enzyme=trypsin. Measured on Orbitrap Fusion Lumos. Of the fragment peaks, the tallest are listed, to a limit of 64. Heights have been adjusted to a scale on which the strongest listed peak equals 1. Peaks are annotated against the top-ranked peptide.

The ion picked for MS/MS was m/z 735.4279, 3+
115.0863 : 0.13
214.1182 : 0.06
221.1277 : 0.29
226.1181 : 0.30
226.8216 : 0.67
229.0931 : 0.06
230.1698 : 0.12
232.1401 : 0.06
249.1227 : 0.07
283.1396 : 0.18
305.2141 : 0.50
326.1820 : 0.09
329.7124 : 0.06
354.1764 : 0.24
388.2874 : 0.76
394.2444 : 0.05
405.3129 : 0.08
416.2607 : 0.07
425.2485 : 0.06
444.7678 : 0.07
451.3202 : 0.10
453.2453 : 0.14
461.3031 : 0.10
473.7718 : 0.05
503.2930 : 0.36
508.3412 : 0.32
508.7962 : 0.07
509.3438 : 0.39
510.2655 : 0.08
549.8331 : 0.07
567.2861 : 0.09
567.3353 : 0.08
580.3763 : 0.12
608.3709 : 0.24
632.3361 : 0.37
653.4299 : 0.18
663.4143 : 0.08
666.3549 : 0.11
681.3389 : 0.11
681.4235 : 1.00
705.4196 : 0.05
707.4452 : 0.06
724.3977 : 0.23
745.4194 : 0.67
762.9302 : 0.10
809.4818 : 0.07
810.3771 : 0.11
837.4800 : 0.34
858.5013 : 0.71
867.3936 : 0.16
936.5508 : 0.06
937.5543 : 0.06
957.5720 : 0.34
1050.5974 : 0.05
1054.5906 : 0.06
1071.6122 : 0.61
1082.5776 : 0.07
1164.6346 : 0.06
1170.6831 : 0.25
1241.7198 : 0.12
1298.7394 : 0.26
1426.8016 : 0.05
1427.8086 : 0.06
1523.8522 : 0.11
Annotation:
b3 681.4235
y8 858.5013
y7 745.4194
y10 1071.6122
tag ion 305.2141
y6 632.3361
y5 503.2930
y9 957.5720
int. PQ 226.1181
a2 221.1277
y13 1298.7394
y11 1170.6831
int. PQGA 354.1764
int. PQG 283.1396
a3 653.4299
int. PQGAV 453.2453
y12 1241.7198
int. FK[+304.2071] 580.3763
y15 1523.8522
int. PQGAVN 567.2861
b3-18 663.4143
b8^2 567.3353
b5-18^2 444.7678
b7-18^2 508.7962
y4 416.2607
b2 249.1227
y10-17 1054.5906
y2 232.1401
int. VN 214.1182
y14+i 1427.8086
y14 1426.8016
b6-17^2 473.7718
Peptide matches:
1. TFK[+304.2071]PQGAVNVILESALGR (0.99)
Chemical formula: C93[13C]7H167N25[15N]2O28
Calculated monoisotopic mass: 2203.2649 Da
Intensity explained: 60%
Cleavages seen: 14 of 17
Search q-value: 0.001
Protein match: enoyl-CoA hydratase (Bd1836, Q6MM12)
Residues: 214-231
Measured neutral mass: 2203.262 Da
Order taken from the database: T1-F2, A15-L16, G17-R18